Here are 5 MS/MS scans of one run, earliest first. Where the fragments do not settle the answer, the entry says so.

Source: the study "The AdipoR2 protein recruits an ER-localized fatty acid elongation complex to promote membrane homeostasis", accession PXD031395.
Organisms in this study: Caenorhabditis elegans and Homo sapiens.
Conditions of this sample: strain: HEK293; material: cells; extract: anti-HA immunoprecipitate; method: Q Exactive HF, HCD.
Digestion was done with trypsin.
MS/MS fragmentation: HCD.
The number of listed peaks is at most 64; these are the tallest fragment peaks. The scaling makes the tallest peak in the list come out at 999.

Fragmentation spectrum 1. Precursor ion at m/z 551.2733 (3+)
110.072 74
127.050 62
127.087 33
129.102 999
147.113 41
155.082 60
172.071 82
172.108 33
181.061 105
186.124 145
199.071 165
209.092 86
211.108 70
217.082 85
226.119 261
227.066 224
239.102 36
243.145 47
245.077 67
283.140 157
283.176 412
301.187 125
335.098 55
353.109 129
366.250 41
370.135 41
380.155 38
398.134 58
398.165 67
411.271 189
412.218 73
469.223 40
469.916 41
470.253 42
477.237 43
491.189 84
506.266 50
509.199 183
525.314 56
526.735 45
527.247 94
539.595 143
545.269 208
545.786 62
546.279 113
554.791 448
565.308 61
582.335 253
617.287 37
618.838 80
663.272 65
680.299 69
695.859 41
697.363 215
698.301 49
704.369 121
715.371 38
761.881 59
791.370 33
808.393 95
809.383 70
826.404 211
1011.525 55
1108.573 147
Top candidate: unidentified

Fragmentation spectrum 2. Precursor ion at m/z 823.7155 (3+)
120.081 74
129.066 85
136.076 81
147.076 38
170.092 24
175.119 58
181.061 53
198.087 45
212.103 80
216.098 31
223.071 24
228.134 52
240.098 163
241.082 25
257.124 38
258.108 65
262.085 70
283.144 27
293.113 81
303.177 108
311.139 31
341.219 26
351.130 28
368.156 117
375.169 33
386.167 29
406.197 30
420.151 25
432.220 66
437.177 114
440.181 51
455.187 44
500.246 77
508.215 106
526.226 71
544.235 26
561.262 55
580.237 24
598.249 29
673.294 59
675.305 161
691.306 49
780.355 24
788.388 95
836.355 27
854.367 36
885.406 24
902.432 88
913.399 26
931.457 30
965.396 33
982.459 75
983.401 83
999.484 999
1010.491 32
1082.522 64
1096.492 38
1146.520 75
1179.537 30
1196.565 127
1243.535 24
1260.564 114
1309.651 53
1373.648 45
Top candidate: unassigned

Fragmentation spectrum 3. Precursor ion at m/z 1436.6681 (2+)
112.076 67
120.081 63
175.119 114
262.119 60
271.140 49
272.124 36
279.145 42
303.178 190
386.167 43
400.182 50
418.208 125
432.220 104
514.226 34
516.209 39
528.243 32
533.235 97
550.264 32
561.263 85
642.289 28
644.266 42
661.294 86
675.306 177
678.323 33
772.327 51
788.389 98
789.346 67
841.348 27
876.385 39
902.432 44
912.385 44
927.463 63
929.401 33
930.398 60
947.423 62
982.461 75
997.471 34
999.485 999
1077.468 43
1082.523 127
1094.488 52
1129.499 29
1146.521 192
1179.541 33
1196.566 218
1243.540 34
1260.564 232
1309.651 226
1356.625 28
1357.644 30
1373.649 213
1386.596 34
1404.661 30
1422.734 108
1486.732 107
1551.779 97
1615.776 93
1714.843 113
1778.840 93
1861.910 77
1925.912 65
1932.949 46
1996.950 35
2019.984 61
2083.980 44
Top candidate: FNK(+27.99)DQQSAFYEILNM(+15.99)PNLNEEQR [85%]
Interpreted peaks:
y1 175.119
y2 303.178
y3 432.220
y4 561.263
y5 675.306
y6 788.389
y7 902.432
y8 999.485
y9 1146.521
y10 1260.564
y11 1373.649
y12 1486.732
y13 1615.776
y14 1778.840
y15 1925.912
y16 1996.950
y17 2083.980
b2 262.119
b3 418.208
b4 533.235
b5 661.294
b6 789.346
b7 876.385
b8 947.423
b9 1094.488
b11 1386.596
y8-NH3 982.461
y9-CH4SO 1082.523
y9-NH3 1129.499
y10-CH4SO 1196.566
y10-NH3 1243.540
y11-CH4SO 1309.651
y11-NH3 1356.625
y11-H2O++ 678.323
y12-CH4SO 1422.734
y13-CH4SO 1551.779
y14-CH4SO 1714.843
y15-CH4SO 1861.910
y16-CH4SO 1932.949
y17-CH4SO 2019.984
b4-NH3 516.209
b5-NH3 644.266
b6-NH3 772.327
b8-NH3 930.398
b9-NH3 1077.468
prec-CH4SO++ 1404.661
int. NK(+27.99) 271.140
int. K(+27.99)D 272.124
int. NK(+27.99)D 386.167
int. K(+27.99)DQ 400.182
int. NK(+27.99)DQ 514.226
int. K(+27.99)DQQ 528.243
F immonium 120.081

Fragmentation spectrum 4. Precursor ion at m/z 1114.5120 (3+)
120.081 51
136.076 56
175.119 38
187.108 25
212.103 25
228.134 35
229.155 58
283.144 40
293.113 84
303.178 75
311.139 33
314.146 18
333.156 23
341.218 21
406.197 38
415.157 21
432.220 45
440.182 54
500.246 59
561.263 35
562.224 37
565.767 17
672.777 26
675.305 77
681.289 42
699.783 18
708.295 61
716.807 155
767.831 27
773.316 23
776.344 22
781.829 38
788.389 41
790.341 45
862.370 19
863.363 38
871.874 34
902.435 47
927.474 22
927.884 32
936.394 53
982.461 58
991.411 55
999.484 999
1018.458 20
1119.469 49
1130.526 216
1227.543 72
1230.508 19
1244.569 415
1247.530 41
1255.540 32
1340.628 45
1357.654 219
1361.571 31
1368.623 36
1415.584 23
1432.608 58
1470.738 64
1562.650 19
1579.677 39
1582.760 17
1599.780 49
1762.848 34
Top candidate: ADNNFNK(+58.01)EQQNAFYEILNMPNLNEEQR [75%]
Interpreted peaks:
y1 175.119
y2 303.178
y3 432.220
y4 561.263
y5 675.305
y6 788.389
y7 902.435
y8 999.484
y8++ 500.246
y9 1130.526
y9++ 565.767
y10 1244.569
y11 1357.654
y12 1470.738
y13 1599.780
y14 1762.848
b4 415.157
b5 562.224
b7 862.370
b8 991.411
b9 1119.469
b10 1247.530
b11 1361.571
b11++ 681.289
b12 1432.608
b12++ 716.807
b13 1579.677
b13++ 790.341
b14++ 871.874
b15++ 936.394
y8-NH3 982.461
y10-NH3 1227.543
y11-NH3 1340.628
y13-NH3 1582.760
b10-NH3 1230.508
b11-NH3++ 672.777
b12-NH3 1415.584
b12-NH3++ 708.295
b13-NH3 1562.650
b13-NH3++ 781.829
b14-NH3++ 863.363
b15-NH3++ 927.884
int. PN 212.103
int. LN 228.134
int. FY-CO 283.144
int. YE 293.113
int. FY 311.139
int. QNA 314.146
int. NAF 333.156
int. ILN 341.218
int. YEI 406.197
int. FYE 440.182
F immonium 120.081
Y immonium 136.076

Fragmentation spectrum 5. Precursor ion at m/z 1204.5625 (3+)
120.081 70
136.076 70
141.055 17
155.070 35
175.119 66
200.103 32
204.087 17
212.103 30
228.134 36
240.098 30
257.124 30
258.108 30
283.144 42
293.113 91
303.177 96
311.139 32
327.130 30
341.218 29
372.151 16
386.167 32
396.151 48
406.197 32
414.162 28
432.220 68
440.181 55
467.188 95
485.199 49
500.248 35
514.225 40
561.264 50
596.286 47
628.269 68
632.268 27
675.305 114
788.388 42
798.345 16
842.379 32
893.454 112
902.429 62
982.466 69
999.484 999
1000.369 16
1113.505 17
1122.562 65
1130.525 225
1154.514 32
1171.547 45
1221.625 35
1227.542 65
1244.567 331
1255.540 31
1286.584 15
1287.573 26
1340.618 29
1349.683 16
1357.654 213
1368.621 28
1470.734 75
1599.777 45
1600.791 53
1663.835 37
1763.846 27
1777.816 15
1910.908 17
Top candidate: no reliable match